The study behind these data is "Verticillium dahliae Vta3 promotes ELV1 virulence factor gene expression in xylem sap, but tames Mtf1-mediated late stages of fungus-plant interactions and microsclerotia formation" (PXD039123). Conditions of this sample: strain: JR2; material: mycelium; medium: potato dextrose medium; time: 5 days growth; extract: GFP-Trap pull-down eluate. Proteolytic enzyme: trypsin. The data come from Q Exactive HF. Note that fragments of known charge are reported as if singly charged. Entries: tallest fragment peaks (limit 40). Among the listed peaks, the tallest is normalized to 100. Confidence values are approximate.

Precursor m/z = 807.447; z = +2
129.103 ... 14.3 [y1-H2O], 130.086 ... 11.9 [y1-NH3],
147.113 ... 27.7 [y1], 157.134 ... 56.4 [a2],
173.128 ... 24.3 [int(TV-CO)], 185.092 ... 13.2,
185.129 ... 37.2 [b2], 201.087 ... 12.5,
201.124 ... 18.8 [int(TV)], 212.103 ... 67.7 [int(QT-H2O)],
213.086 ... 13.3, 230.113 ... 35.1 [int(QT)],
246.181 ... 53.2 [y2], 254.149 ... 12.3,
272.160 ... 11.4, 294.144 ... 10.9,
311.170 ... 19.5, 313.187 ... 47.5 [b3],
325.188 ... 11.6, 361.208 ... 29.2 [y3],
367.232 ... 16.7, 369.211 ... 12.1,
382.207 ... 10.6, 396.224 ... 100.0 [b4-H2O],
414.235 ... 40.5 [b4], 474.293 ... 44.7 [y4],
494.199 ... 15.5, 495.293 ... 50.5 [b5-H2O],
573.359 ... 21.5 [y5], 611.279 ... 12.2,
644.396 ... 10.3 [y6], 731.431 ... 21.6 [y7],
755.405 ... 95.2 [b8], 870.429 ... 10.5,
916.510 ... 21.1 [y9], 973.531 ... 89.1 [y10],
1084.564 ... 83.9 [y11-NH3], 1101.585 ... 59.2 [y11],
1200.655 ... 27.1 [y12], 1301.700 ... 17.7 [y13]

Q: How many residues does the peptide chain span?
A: Number of residues: 16.

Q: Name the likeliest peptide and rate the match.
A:
1) AIQTVQGGQSAVLDVK [0.99]

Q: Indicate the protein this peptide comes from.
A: Uncharacterized protein (BJF96_g3216, A0A2J8F4F9), residues 530 to 545.